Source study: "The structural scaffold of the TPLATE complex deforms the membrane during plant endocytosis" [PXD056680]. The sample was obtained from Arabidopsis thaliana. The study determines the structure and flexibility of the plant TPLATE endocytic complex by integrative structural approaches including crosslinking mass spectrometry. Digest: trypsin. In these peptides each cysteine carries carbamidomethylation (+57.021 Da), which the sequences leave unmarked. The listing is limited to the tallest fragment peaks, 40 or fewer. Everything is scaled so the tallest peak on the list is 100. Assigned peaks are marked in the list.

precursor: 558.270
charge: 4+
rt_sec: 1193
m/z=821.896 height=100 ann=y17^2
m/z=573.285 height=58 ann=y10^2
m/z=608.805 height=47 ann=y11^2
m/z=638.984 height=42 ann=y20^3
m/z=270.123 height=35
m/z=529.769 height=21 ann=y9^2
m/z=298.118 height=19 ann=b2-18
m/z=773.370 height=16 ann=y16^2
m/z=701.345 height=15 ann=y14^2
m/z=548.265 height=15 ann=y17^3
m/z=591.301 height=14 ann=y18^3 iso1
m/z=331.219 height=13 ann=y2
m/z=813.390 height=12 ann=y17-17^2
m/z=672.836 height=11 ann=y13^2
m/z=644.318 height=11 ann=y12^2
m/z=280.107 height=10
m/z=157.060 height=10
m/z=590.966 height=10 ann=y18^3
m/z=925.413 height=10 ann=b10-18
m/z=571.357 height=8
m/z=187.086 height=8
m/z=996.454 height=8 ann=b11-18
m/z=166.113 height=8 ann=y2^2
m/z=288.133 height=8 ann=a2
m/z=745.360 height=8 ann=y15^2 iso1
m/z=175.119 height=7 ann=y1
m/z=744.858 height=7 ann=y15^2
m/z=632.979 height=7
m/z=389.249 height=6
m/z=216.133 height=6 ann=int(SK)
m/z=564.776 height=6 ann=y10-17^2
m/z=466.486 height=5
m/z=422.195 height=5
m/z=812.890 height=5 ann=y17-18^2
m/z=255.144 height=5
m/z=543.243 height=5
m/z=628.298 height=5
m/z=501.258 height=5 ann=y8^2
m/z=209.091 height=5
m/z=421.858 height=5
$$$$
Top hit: EWGSKPGSGGAASGQNEAIDRR - confident, 99%
Modifications: none
Formula: C91H144N32O34
Matched intensity: 80%
Observed mass: 2229.051 Da
Order taken from the database: E1-W2, G3-S4, Q15-D20